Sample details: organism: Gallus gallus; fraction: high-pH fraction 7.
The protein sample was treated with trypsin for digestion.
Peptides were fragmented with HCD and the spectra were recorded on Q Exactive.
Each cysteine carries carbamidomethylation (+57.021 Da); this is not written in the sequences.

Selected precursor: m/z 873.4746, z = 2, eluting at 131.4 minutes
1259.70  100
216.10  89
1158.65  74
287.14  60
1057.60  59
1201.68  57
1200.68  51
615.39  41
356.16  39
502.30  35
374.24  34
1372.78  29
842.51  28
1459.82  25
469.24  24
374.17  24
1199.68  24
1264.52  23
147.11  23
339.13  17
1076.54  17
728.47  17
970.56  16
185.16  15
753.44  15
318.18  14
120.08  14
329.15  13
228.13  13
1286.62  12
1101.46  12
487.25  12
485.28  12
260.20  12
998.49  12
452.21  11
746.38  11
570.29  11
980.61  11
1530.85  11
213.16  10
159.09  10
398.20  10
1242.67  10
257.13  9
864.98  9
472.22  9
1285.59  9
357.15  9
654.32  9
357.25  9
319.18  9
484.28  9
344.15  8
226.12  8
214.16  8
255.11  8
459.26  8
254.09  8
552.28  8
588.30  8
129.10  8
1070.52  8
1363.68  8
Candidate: TNASLTTSQNLLQNLK [99%]
Modified residues: none
Calculated monoisotopic mass: 1744.9319 Da
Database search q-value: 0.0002
Observed mass: 1744.935 Da
Residues whose order the peaks leave open: T1-N2
What each peak is: 129.10 -> y1-H2O, 147.11 -> y1, 216.10 -> b2, 228.13 -> int. NL, 260.20 -> y2, 287.14 -> b3, 356.16 -> b4-H2O, 374.17 -> b4, 374.24 -> y3, 459.26 -> a5, 469.24 -> b5-H2O, 484.28 -> y4-H2O, 485.28 -> y4-NH3, 487.25 -> b5, 502.30 -> y4, 570.29 -> b6-H2O, 588.30 -> b6, 615.39 -> y5, 728.47 -> y6, 842.51 -> y7, 970.56 -> y8, 1057.60 -> y9, 1158.65 -> y10, 1242.67 -> y11-NH3, 1259.70 -> y11, 1372.78 -> y12, 1459.82 -> y13, 1530.85 -> y14